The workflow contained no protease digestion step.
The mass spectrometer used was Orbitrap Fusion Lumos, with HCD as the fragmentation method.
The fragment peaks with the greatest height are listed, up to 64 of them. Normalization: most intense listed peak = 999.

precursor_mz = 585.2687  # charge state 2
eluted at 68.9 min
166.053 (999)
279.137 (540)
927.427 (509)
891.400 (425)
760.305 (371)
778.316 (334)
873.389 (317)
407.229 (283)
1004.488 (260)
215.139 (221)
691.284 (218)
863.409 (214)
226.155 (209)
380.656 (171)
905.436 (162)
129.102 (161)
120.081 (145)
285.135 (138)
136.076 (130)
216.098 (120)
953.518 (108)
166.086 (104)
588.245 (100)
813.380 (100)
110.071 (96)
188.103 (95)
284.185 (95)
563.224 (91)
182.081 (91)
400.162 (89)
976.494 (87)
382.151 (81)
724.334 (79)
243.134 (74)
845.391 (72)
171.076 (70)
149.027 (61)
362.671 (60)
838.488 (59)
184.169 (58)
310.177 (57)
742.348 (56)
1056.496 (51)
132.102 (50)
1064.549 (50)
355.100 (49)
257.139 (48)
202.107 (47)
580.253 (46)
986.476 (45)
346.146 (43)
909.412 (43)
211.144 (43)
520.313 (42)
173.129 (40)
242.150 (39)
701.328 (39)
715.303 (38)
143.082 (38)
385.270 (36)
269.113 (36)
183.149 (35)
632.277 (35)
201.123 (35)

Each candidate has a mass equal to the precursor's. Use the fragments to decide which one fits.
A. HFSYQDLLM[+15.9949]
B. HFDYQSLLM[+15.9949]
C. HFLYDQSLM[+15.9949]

B, HFDYQSLLM[+15.9949]. Series b and y, matched ions: 6 for A, 10 for B and 5 for C.

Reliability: secure, 99%
Peak identities:
| m/z | ion |
|---|---|
| 166.05 | y1 |
| 279.14 | y2 |
| 285.14 | b2 |
| 400.16 | b3 |
| 563.22 | b4 |
| 691.28 | b5 |
| 346.15 | b5 2+ |
| 778.32 | b6 |
| 891.40 | b7 |
| 1004.49 | b8 |
| 215.14 | y2-CH4SO |
| 382.15 | b3-H2O |
| 760.31 | b6-H2O |
| 380.66 | b6-H2O 2+ |
| 873.39 | b7-H2O |
| 986.48 | b8-H2O |
| 257.14 | a2 |
| 863.41 | a7 |
| 976.49 | a8 |
| 173.13 | internal SL-CO |
| 188.10 | internal QS-CO |
| 201.12 | internal SL |
| 216.10 | internal QS |
| 110.07 | Imm-H |
| 120.08 | Imm-F |
| 136.08 | Imm-Y |